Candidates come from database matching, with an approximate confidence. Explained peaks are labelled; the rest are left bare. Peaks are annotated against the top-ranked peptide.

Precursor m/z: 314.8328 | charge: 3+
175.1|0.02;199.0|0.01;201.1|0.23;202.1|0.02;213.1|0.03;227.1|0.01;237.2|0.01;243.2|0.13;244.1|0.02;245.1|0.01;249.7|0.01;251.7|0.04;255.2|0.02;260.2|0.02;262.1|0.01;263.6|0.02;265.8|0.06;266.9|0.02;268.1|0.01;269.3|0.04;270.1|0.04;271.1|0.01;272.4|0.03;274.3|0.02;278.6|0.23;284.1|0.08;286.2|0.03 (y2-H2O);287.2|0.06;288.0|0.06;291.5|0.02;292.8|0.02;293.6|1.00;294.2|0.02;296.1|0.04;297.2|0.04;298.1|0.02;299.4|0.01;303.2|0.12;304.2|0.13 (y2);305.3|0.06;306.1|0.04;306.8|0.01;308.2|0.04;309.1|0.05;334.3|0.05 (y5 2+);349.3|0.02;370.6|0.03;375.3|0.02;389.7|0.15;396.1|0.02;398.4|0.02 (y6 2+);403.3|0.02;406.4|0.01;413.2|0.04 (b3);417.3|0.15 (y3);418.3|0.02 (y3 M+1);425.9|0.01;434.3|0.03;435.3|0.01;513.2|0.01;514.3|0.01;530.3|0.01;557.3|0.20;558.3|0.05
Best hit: M[Oxidation]QHLLER
Probability correct: 99%
Modified residues: oxidation on M1 | Elemental formula: C39H67N13O12S | Mass error: +1.4 ppm | Matched intensity: 12% | Cleavages seen: 5 of 6 | Neutral mass: 941.477 Da | Residues the ladder does not order: E6-R7

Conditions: The sample was prepared from Mycobacterium tuberculosis variant bovis BCG. The sample: strain: BCG; material: membrane vesicles; extract: SDS-PAGE in-gel tryptic digest. The proteins were cleaved with trypsin. The mass spectrometer was LTQ Orbitrap Velos Pro. MS2 resolution: low (0.5 m/z tolerance).